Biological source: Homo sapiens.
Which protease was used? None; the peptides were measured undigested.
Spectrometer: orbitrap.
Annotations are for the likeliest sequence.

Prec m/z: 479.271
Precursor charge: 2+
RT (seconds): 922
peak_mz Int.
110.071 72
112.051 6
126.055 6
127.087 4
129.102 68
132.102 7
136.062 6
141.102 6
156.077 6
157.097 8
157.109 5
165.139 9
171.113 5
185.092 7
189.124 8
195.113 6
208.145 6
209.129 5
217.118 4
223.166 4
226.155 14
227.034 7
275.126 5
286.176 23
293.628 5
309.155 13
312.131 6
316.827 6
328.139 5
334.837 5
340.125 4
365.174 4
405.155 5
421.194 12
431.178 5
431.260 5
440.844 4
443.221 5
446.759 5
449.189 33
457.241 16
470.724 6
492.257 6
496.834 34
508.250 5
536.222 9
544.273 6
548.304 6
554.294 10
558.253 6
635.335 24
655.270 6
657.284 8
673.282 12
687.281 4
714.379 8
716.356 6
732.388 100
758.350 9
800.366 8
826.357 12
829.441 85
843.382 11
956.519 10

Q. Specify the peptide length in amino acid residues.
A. The peptide is 10 residues long.

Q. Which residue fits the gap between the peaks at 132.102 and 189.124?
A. A gap of 57.022 fits glycine (G), residue mass 57.021.

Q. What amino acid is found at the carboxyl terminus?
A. L/I = leucine or isoleucine.

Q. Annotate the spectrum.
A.
132.102  y1
189.124  y2
548.304  y6
635.335  y7
732.388  y8
829.441  y9
226.155  b2
554.294  b6
171.113  y2-H2O
714.379  y8-H2O
208.145  b2-H2O
209.129  b2-NH3
457.241  int(PSGSK)
544.273  int(PSGSKS)

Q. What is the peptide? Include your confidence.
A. KPPSGSKSGL, 99%

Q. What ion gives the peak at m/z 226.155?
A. The peak at m/z 226.155 is b2: the first 2 residues (KP), charge 1+.

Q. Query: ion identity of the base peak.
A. m/z 732.388 is y8: the last 8 residues (PSGSKSGL), charge 1+.

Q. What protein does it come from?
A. Bromo adjacent homology domain-containing 1 protein (BAHD1, Q8TBE0), residues 540 to 549.